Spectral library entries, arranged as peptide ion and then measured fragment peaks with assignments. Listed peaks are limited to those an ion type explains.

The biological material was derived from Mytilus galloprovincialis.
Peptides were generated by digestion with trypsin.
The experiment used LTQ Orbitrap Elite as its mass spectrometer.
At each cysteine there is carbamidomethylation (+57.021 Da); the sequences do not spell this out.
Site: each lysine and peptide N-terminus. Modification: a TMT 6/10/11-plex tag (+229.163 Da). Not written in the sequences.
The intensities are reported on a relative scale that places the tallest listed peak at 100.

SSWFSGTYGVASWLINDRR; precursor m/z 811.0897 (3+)
- 120.081 (56) imm(F)
- 136.076 (100) imm(Y)
- 159.093 (78) imm(W)
- 171.114 (9) int VA
- 175.120 (59) y1
- 200.141 (15) int IN-CO
- 221.094 (7) int YG
- 228.135 (10) int IN
- 230.172 (67) tag ion
- 246.126 (17) int SW-CO
- 274.120 (32) int SW
- 289.210 (11) a1
- 313.212 (7) y2-H2O
- 314.195 (18) y2-NH3
- 317.204 (19) b1
- 331.222 (57) y2
- 376.242 (14) a2
- 404.236 (36) b2
- 543.266 (10) y4-NH3
- 562.322 (43) a3
- 590.317 (74) b3
- 656.355 (14) y5-NH3
- 673.380 (8) y5
- 709.391 (19) a4
- 737.386 (48) b4
- 769.434 (18) y6-NH3
- 824.419 (32) b5
- 881.441 (51) b6
- 954.493 (22) a7
- 964.480 (18) b7-H2O
- 982.489 (54) b7
- 1042.552 (22) y8-NH3
- 1059.568 (6) y8
- 1113.588 (19) y9-NH3
- 1202.576 (25) b9
- 1269.673 (15) y11-NH3
Assignment confidence: 0.99